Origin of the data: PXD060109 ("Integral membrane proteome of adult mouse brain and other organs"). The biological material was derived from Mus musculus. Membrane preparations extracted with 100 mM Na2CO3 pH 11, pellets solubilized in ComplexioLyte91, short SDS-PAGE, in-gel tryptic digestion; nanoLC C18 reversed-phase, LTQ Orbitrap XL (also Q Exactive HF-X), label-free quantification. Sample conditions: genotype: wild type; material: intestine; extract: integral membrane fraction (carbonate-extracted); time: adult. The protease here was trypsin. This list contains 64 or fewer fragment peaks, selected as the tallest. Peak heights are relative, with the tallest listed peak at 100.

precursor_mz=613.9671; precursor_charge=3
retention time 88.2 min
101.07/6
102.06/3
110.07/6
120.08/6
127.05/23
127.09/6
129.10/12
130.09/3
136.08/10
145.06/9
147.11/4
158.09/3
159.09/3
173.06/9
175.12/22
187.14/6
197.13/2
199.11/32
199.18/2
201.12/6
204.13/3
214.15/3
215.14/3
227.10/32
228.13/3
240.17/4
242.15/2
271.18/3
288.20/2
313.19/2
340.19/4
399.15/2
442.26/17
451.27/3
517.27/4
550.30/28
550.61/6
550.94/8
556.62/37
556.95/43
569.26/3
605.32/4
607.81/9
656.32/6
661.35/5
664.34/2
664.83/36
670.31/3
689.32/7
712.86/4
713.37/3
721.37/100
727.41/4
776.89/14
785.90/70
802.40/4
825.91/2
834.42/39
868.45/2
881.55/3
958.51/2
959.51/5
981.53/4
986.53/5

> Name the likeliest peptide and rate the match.
GDPELNDTDRIYYLR
Est. probability: 0.99

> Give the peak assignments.
imm. E 102.06, imm. Y 136.08, a2 145.06, y1-NH3 158.09, b2 173.06, y1 175.12, int PE-CO 199.11, int PE 227.10, int LN 228.13, y2-NH3 271.18, y2 288.20, int PEL 340.19, b4 399.15, y6(2+) 442.26, y3 451.27, y8(2+) 550.30, y13(3+) 556.62, y13(3+) M+1 556.95, int PELND 569.26, y9(2+) 607.81, y10-NH3(2+) 656.32, y10(2+) 664.83, y11-NH3(2+) 712.86, y11(2+) 721.37, y5 727.41, y12-H2O(2+) 776.89, y12(2+) 785.90, y13-NH3(2+) 825.91, y13(2+) 834.42
Further peaks fit a co-eluting peptide: QLALIGDDINR/2 at m/z 614.34, with b2 242.15, b3 313.19, y4 517.27, y6 689.32, y7 802.40, y9 986.53